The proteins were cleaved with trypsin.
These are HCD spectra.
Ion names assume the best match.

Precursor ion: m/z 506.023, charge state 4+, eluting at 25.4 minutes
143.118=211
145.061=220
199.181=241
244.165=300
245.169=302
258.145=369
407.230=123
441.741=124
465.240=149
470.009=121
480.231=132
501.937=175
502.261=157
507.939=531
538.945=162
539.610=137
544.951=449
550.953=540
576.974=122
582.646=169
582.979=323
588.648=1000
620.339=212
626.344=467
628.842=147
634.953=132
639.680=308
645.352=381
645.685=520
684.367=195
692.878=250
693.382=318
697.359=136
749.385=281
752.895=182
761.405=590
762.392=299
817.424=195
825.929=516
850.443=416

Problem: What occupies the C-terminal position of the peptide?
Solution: The residue is lysine (K).

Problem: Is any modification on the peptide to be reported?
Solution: No modification to report.

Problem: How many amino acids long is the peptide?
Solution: Length: 17 residues.

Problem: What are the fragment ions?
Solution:
| m/z | ion |
|---|---|
| 407.230 | y3 |
| 749.385 | y6 |
| 850.443 | y7 |
| 628.842 | y10++ |
| 692.878 | y11++ |
| 761.405 | y12++ |
| 507.939 | y12+++ |
| 825.929 | y13++ |
| 550.953 | y13+++ |
| 588.648 | y14+++ |
| 441.741 | y14++++ |
| 626.344 | y15+++ |
| 470.009 | y15++++ |
| 645.352 | y16+++ |
| 145.061 | b2 |
| 258.145 | b3 |
| 620.339 | y10-NH3++ |
| 684.367 | y11-NH3++ |
| 752.895 | y12-NH3++ |
| 817.424 | y13-NH3++ |
| 645.685 | y16+++ iso1 |
| 693.382 | y11++ iso1 |

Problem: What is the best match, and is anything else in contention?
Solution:
#1 SGLIEHQRIHTGERPYK - very strong